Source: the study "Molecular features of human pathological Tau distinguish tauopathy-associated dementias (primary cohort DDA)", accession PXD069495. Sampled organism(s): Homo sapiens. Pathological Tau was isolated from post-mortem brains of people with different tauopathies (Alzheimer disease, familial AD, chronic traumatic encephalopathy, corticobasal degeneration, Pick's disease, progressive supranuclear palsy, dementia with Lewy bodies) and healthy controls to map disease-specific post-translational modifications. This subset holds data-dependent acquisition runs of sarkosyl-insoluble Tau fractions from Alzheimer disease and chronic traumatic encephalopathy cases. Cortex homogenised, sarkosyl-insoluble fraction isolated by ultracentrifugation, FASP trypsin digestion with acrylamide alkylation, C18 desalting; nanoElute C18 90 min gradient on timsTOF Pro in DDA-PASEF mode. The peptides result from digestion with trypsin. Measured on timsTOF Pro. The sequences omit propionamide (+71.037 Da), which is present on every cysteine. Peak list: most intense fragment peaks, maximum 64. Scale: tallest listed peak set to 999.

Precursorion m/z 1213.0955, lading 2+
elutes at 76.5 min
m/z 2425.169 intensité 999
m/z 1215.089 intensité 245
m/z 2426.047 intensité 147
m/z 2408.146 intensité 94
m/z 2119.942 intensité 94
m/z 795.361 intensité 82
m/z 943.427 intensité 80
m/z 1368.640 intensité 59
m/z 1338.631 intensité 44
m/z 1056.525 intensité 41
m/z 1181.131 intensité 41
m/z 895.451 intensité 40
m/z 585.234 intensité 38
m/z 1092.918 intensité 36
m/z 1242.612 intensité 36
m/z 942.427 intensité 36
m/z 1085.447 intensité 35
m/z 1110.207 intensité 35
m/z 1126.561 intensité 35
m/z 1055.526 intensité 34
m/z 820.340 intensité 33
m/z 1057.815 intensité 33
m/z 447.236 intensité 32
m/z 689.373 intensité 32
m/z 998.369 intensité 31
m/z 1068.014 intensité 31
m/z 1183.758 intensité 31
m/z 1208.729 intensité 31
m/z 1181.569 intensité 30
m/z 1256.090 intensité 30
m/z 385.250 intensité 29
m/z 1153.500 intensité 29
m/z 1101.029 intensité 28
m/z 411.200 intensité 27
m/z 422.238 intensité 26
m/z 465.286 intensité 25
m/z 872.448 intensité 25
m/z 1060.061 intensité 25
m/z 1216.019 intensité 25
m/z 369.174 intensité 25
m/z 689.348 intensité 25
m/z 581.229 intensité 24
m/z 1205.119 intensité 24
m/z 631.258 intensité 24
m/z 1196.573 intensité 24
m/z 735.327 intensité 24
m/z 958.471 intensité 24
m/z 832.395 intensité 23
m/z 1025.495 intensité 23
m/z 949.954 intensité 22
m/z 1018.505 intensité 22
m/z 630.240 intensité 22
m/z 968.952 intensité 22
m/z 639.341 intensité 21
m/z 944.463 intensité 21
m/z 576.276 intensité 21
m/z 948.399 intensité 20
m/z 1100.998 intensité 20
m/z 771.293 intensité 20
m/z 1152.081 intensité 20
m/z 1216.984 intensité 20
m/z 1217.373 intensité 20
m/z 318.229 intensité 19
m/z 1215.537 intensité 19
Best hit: ILIADSNNQCVQIFSNDGQFK
Confidence: 90%
PTMs: only the fixed ones
Formula: C105H165N29O35S
Theoretical neutral mass: 2424.1744 Da
Error: +0.9 ppm
Share of listed intensity explained: 36%
Bond coverage: 4 of 20
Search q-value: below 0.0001
From protein: Tripartite motif-containing protein 2 (TRIM2, Q9C040)
Protein positions: 500-520
Taxon: Homo sapiens
Measured neutral mass: 2424.176 Da
Order not fixed by the main ion series: I1-V11, Q12-I13, S15-G18, Q19-K21
Fragment assignments:
m/z 2425.169 intensité 999 (precursor)
m/z 1215.089 intensité 245 (?)
m/z 2426.047 intensité 147 (?)
m/z 2408.146 intensité 94 (?)
m/z 2119.942 intensité 94 (?)
m/z 795.361 intensité 82 (y7)
m/z 943.427 intensité 80 (?)
m/z 1368.640 intensité 59 (?)
m/z 1338.631 intensité 44 (?)
m/z 1056.525 intensité 41 (?)
m/z 1181.131 intensité 41 (?)
m/z 895.451 intensité 40 (?)
m/z 585.234 intensité 38 (?)
m/z 1092.918 intensité 36 (?)
m/z 1242.612 intensité 36 (b11)
m/z 942.427 intensité 36 (y8)
m/z 1085.447 intensité 35 (?)
m/z 1110.207 intensité 35 (?)
m/z 1126.561 intensité 35 (?)
m/z 1055.526 intensité 34 (?)
m/z 820.340 intensité 33 (?)
m/z 1057.815 intensité 33 (?)
m/z 447.236 intensité 32 (?)
m/z 689.373 intensité 32 (?)
m/z 998.369 intensité 31 (?)
m/z 1068.014 intensité 31 (?)
m/z 1183.758 intensité 31 (?)
m/z 1208.729 intensité 31 (?)
m/z 1181.569 intensité 30 (?)
m/z 1256.090 intensité 30 (?)
m/z 385.250 intensité 29 (?)
m/z 1153.500 intensité 29 (?)
m/z 1101.029 intensité 28 (?)
m/z 411.200 intensité 27 (?)
m/z 422.238 intensité 26 (y3)
m/z 465.286 intensité 25 (?)
m/z 872.448 intensité 25 (?)
m/z 1060.061 intensité 25 (?)
m/z 1216.019 intensité 25 (?)
m/z 369.174 intensité 25 (?)
m/z 689.348 intensité 25 (?)
m/z 581.229 intensité 24 (?)
m/z 1205.119 intensité 24 (?)
m/z 631.258 intensité 24 (?)
m/z 1196.573 intensité 24 (?)
m/z 735.327 intensité 24 (?)
m/z 958.471 intensité 24 (?)
m/z 832.395 intensité 23 (?)
m/z 1025.495 intensité 23 (?)
m/z 949.954 intensité 22 (?)
m/z 1018.505 intensité 22 (?)
m/z 630.240 intensité 22 (?)
m/z 968.952 intensité 22 (?)
m/z 639.341 intensité 21 (?)
m/z 944.463 intensité 21 (?)
m/z 576.276 intensité 21 (y5-H2O)
m/z 948.399 intensité 20 (?)
m/z 1100.998 intensité 20 (?)
m/z 771.293 intensité 20 (?)
m/z 1152.081 intensité 20 (?)
m/z 1216.984 intensité 20 (?)
m/z 1217.373 intensité 20 (?)
m/z 318.229 intensité 19 (?)
m/z 1215.537 intensité 19 (?)